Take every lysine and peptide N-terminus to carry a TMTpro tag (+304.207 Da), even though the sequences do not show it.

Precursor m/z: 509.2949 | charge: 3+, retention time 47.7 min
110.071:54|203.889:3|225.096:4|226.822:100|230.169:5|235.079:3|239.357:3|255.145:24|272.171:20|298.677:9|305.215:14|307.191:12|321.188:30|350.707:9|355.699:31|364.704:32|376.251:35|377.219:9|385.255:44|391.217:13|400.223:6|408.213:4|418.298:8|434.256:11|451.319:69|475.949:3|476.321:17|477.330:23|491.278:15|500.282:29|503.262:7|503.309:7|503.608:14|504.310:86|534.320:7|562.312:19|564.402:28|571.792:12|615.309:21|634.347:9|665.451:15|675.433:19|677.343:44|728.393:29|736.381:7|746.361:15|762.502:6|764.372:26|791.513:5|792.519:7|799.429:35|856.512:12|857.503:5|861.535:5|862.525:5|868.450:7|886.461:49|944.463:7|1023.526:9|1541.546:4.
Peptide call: EGADSPTLK (almost certain, 99%)
Calculated mass: 1524.8645 Da
Error: -1.0 ppm
Cleavages seen: 8 of 8
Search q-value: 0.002
Protein match: Putative aminopeptidase (Bd0755, Q6MPT6)
Residues: 213-221
Measured neutral mass: 1524.863 Da
Labelled peaks: 451.319 y1 | 677.343 b4 | 564.402 y2 | 764.372 b5 | 562.312 b3 | 491.278 b2 | 746.361 b5-H2O | 665.451 y3 | 305.215 tag ion | 434.256 b1 | 736.381 a5 | 944.463 b7-H2O | 534.320 a3 | 762.502 y4
Probable co-eluting peptide: AQHSALDDIPR, 3+, precursor 509.61. Ions: 272.171 y2 | 385.255 y3 | 500.282 y4 | 504.310 b2 | 615.309 y5 | 728.393 y6 | 799.429 y7 | 886.461 y8 | 1023.526 y9

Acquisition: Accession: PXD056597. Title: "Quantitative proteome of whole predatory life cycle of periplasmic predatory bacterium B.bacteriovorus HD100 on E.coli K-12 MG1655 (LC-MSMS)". Origin (species): Bdellovibrio bacteriovorus HD100. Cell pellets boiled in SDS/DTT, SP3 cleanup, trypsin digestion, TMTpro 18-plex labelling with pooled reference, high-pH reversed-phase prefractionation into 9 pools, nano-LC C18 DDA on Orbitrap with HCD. Sample conditions: strain: HD100 and K-12 MG1655; material: cell pellet; genotype: wild type; medium: Ca/HEPES buffer. The enzyme used for digestion was trypsin. MS/MS acquired on Orbitrap Fusion Lumos.